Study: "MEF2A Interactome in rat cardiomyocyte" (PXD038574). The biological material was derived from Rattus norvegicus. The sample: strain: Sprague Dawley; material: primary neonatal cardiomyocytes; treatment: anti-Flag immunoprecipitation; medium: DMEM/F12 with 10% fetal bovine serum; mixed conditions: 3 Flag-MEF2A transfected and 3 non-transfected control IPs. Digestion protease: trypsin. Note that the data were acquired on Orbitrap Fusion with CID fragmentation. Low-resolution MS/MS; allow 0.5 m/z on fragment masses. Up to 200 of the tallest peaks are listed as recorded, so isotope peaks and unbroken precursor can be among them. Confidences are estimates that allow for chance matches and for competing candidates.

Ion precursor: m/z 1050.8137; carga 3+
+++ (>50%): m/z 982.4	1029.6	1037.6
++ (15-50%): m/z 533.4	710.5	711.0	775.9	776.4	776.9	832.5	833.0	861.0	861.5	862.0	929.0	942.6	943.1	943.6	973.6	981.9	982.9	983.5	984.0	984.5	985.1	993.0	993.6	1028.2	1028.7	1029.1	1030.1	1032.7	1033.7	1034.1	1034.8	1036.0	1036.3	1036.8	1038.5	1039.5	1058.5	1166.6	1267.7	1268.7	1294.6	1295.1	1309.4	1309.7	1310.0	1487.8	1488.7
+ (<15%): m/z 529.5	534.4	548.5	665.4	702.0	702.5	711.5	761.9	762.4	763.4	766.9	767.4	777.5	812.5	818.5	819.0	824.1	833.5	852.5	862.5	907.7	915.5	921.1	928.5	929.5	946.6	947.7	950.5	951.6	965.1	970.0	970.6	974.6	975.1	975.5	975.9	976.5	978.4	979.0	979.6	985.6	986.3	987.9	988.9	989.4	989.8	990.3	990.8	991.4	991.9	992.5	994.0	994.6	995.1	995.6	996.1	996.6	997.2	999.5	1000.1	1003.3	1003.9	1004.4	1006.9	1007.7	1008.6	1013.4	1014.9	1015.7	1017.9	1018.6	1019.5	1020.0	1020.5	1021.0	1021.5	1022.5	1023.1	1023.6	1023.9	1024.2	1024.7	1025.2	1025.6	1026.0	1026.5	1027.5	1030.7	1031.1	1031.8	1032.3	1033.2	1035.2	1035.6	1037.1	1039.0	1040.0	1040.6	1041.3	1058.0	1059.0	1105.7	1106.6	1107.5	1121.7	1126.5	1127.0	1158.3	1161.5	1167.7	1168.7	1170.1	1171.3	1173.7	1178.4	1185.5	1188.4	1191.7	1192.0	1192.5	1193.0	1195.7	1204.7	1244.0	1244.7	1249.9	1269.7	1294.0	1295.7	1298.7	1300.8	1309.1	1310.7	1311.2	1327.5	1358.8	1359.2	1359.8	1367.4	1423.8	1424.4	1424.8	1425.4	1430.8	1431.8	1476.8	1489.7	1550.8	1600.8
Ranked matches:
1. [iTRAQ8plex]-LDWSHNFTNMLGYTEPQFTELM[Oxidation]R | 99%
Modifications: an iTRAQ 8-plex tag on the N-terminus and oxidation on M22
Molecular formula: C134[13C]7H208N35[15N]O42S2
Matched intensity: 21%
Bonds covered: 11 of 22
Observed mass: 3149.419 Da
Annotation: 533.4 [b2]; 534.4 [b2 iso1]; 665.4 [y5]; 710.5 [b9^2]; 775.9 [b10^2]; 812.5 [y6]; 832.5 [b11^2]; 861.0 [b12^2]; 942.6 [b13^2]; 993.0 [b14^2]; 1037.6 [y8]; 1038.5 [y8 iso1]; 1166.6 [y9]; 1167.7 [y9 iso1]; 1204.7 [b7]; 1267.7 [y10]; 1268.7 [y10 iso1]; 1309.7 [y21^2]; 1430.8 [y11]; 1431.8 [y11 iso1]; 1487.8 [y12]; 1550.8 [b10]; 1600.8 [y13]